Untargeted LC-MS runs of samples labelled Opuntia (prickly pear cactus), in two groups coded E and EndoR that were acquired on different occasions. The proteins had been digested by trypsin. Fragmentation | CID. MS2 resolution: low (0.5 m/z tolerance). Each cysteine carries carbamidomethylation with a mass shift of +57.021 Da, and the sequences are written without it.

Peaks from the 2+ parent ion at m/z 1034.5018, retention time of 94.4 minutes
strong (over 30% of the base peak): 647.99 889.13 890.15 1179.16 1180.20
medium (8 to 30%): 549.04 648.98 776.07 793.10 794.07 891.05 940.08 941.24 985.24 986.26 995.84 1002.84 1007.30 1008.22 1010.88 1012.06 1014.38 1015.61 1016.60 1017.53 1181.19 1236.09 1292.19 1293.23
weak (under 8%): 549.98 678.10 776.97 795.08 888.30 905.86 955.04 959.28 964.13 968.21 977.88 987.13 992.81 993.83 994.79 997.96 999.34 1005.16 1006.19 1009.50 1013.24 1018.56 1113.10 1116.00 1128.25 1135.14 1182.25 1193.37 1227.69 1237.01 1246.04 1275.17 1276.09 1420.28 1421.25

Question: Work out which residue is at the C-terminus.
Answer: Residue: lysine (K).

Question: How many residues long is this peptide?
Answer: Number of residues: 18.

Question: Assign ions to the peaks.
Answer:
- y6+, 678.10
- y7+ +D, 793.10
- y8+ +F, 940.08
- y11+ +PAA, 1179.16
- b4+, 549.04
- b5+ +V, 647.99
- b6+ +Q, 776.07
- b7+ +I, 889.13
- b8+ +P, 986.26
- b10+ +AA, 1128.25
- b8-H2O+, 968.21
- b4+ 13C, 549.98
- b5+ 13C, 648.98
- b6+ 13C, 776.97
- y7+ 13C, 794.07
- b7+ 13C, 890.15
- b8+ 13C, 987.13
- y11+ 13C, 1180.20

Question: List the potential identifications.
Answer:
- (ac)-VDYEVQIPAAFDPFSEAK, 0.99

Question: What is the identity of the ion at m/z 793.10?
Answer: m/z 793.10: y7+, the last 7 residues (DPFSEAK), charge 1+.

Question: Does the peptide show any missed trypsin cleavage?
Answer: None present.

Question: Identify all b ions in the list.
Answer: b4, b5, b6, b7, b8 and b10.

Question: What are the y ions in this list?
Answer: y6, y7, y8 and y11.